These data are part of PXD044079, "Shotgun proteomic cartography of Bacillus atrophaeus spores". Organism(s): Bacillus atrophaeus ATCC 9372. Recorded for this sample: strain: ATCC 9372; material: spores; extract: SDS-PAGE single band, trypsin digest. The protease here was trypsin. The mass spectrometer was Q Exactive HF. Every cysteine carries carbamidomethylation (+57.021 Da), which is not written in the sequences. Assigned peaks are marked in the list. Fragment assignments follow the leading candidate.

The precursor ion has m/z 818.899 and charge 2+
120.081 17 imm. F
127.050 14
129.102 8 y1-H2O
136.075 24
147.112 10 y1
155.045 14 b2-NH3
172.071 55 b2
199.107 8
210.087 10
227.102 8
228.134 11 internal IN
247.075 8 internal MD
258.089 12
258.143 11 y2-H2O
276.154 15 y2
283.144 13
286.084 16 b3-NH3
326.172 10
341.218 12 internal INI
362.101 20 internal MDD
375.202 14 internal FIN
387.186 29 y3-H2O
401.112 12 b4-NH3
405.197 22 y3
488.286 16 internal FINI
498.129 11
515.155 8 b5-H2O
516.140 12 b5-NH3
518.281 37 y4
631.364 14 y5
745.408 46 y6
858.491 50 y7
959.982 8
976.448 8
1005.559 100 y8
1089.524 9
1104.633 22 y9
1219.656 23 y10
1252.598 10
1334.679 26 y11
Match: GNMDDVFINIIEEK
Est. probability: 0.99
Molecular formula: C71H113N17O25S
Backbone bonds with an ion: 12 of 13
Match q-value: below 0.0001
Taxon: Bacillus atrophaeus
Measured neutral mass: 1635.783 Da
Order not shown by the fragments: G1-N2